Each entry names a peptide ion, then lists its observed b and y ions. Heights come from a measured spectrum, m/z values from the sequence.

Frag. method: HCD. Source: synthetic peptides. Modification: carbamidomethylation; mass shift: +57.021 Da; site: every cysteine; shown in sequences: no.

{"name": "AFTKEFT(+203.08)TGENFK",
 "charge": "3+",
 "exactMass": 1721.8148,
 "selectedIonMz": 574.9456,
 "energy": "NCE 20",
 "MZ": [752.862, 724.366, 702.338, 695.336, 594.288, 577.298, 537.267, 448.255, 408.224, 348.172, 320.160, 294.181, 219.113, 147.113],
 "RelativeIntensity": [100.0, 30.0, 6.0, 47.0, 63.0, 35.0, 17.0, 19.0, 25.0, 16.0, 18.0, 16.0, 53.0, 7.0],
 "annotation": ["y(11)++", "b(6)", "y(10)++", "y(6)", "y(5)", "b(5)", "y(4)", "b(4)", "y(3)", "y(6)++", "b(3)", "y(2)", "b(2)", "y(1)"]}

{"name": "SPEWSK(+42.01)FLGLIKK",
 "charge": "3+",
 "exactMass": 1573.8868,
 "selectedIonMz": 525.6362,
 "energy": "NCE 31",
 "MZ": [1261.767, 1075.687, 1074.526, 988.655, 904.420, 818.550, 757.352, 744.435, 695.908, 671.481, 631.387, 587.246, 558.397, 538.347, 501.376, 500.214, 494.831, 409.779, 388.292, 379.179, 336.244, 314.135, 279.702, 275.208, 185.092, 147.113],
 "RelativeIntensity": [1.0, 11.0, 2.0, 6.0, 15.0, 31.0, 24.0, 16.0, 29.0, 46.0, 30.0, 6.0, 100.0, 22.0, 10.0, 13.0, 5.0, 8.0, 14.0, 5.0, 12.0, 13.0, 8.0, 24.0, 19.0, 11.0],
 "annotation": ["y(10)", "y(9)", "b(9)", "y(8)", "b(7)", "y(7)", "b(6)", "y(12)++", "y(11)++", "y(6)", "y(10)++", "b(5)", "y(5)", "y(9)++", "y(4)", "b(4)", "y(8)++", "y(7)++", "y(3)", "b(6)++", "y(6)++", "b(3)", "y(5)++", "y(2)", "b(2)", "y(1)"]}

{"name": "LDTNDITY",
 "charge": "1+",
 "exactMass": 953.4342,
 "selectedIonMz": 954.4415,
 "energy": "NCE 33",
 "MZ": [672.320, 559.236, 444.209, 330.166, 283.129, 229.118, 182.081],
 "RelativeIntensity": [8.9, 100.0, 29.1, 30.4, 10.1, 35.4, 3.8],
 "annotation": ["b(6)", "b(5)", "b(4)", "b(3)", "y(2)", "b(2)", "y(1)"]}

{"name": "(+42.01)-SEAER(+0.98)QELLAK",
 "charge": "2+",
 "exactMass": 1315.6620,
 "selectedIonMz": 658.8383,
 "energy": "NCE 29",
 "MZ": [987.547, 858.504, 701.419, 573.361, 459.172, 444.318, 331.234, 330.130, 259.092, 218.150, 147.113, 130.050],
 "RelativeIntensity": [19.0, 17.0, 86.0, 35.0, 15.0, 12.0, 73.0, 100.0, 52.0, 87.0, 56.0, 36.0],
 "annotation": ["y(8)", "y(7)", "y(6)", "y(5)", "b(4)", "y(4)", "y(3)", "b(3)", "b(2)", "y(2)", "y(1)", "b(1)"]}

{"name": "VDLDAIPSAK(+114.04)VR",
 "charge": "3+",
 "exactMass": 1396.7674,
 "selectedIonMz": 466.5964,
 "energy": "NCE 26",
 "MZ": [884.531, 771.447, 674.394, 649.857, 627.335, 587.362, 516.325, 514.251, 443.214, 442.769, 386.227, 328.187, 274.187, 215.103, 175.119],
 "RelativeIntensity": [2.0, 88.0, 20.0, 1.0, 6.0, 10.0, 5.0, 24.0, 3.0, 2.0, 100.0, 2.0, 3.0, 12.0, 2.0],
 "annotation": ["y(7)", "y(6)", "y(5)", "y(11)++", "b(6)", "y(4)", "y(3)", "b(5)", "b(4)", "y(7)++", "y(6)++", "b(3)", "y(2)", "b(2)", "y(1)"]}

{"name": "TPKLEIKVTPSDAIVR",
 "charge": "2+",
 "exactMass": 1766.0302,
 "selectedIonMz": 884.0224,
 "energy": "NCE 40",
 "MZ": [1568.937, 1440.842, 1327.758, 1309.736, 1198.715, 1085.631, 957.536, 858.468, 833.499, 810.508, 757.420, 682.413, 660.367, 573.336, 569.329, 543.319, 458.309, 440.287, 387.271, 327.203, 274.187, 199.108, 175.119],
 "RelativeIntensity": [6.0, 16.0, 31.0, 7.0, 36.0, 58.0, 62.0, 40.0, 2.0, 2.0, 38.0, 10.0, 3.0, 6.0, 26.0, 2.0, 100.0, 31.0, 5.0, 34.0, 6.0, 19.0, 45.0],
 "annotation": ["y(14)", "y(13)", "y(12)", "b(12)", "y(11)", "y(10)", "y(9)", "y(8)", "y(15)++", "b(7)", "y(7)", "b(6)", "y(6)", "y(5)", "b(5)", "y(10)++", "y(4)", "b(4)", "y(3)", "b(3)", "y(2)", "b(2)", "y(1)"]}

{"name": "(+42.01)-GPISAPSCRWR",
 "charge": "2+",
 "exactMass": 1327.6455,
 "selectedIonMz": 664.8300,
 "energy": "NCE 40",
 "MZ": [1019.484, 968.462, 932.452, 861.415, 764.362, 677.330, 615.314, 517.299, 510.246, 466.730, 431.211, 397.208, 361.198, 310.176, 197.092, 175.119],
 "RelativeIntensity": [6.0, 3.0, 3.0, 9.0, 1.0, 2.0, 7.0, 2.0, 8.0, 7.0, 12.0, 12.0, 13.0, 28.0, 100.0, 26.0],
 "annotation": ["y(8)", "b(9)", "y(7)", "y(6)", "y(5)", "y(4)", "y(10)++", "y(3)", "y(8)++", "y(7)++", "y(6)++", "b(4)", "y(2)", "b(3)", "b(2)", "y(1)"]}

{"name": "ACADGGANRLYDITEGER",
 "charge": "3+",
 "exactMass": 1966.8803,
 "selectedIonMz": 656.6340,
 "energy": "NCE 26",
 "MZ": [982.448, 948.929, 868.914, 833.395, 819.384, 775.882, 747.371, 718.860, 704.357, 683.341, 632.772, 591.273, 493.727, 490.226, 418.139, 361.183, 303.112, 232.075],
 "RelativeIntensity": [2.0, 2.0, 100.0, 44.0, 5.0, 31.0, 5.0, 2.0, 5.0, 2.0, 2.0, 5.0, 1.0, 2.0, 3.0, 2.0, 5.0, 24.0],
 "annotation": ["y(8)", "y(17)++", "y(16)++", "y(15)++", "y(7)", "y(14)++", "y(13)++", "y(12)++", "y(6)", "y(11)++", "b(12)++", "y(5)", "b(10)++", "y(4)", "b(4)", "y(3)", "b(3)", "b(2)"]}